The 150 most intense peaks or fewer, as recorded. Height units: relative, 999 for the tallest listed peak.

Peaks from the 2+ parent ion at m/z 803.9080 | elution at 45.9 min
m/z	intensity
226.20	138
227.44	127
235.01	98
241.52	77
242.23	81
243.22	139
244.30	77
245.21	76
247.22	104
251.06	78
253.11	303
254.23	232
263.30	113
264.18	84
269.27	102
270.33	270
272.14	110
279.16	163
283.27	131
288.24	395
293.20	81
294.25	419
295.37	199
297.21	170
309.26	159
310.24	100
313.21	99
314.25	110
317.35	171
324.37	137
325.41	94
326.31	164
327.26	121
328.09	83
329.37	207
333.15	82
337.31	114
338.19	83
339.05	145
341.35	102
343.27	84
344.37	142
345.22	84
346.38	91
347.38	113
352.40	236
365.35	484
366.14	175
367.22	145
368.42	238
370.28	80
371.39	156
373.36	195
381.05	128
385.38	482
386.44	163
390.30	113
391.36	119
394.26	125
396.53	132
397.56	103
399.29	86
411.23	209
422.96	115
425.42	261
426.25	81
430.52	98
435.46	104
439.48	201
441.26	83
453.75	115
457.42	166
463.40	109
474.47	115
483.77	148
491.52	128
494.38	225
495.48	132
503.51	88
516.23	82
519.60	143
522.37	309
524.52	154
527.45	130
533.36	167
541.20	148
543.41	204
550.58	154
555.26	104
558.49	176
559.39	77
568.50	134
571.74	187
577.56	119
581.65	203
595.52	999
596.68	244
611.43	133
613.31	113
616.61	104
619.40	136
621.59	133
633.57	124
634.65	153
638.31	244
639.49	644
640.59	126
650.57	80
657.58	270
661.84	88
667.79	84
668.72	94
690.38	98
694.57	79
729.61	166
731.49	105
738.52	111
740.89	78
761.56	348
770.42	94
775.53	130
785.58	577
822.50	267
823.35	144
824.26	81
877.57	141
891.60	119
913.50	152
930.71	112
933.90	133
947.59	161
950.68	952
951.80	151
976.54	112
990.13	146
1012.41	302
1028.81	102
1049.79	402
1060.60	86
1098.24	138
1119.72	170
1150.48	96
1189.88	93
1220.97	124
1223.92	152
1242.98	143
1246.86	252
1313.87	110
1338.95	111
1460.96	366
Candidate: DVGGGATVQQVTEAFK
Reliability: secure, 99%
Modifications: none | Share of listed intensity explained: 31% | Protein match: Succinate--CoA ligase [ADP-forming] subunit beta, mitochondrial (Sucla2, Q9Z2I9) | Location: 347-362 | Neutral mass: 1605.801 Da | Order taken from the database: D1-G3, G5-A6
Peak assignments: y5 = 595.52, y8 = 950.68, b8-H2O = 639.49, b9 = 785.58, y3 = 365.35, y2 = 294.25, y9 = 1049.79, b15 = 1460.96, b8 = 657.58, y7 = 822.50, y5 13C = 596.68, b5-H2O = 368.42, y4 = 494.38, b4 = 329.37, b7 = 558.49, b6 = 457.42, b10 = 913.50, y8 13C = 951.80, y7 13C = 823.35, b8-H2O 13C = 640.59, y3-H2O = 347.38, b14 = 1313.87, b3 = 272.14, y6 = 694.57, b7 13C = 559.39

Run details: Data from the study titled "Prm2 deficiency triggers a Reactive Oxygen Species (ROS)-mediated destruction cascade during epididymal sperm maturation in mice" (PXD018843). Sample: Mus musculus. For digestion, trypsin was used. Setup: LTQ Orbitrap Elite, CID. Expect fragment mass errors of up to 0.5 m/z.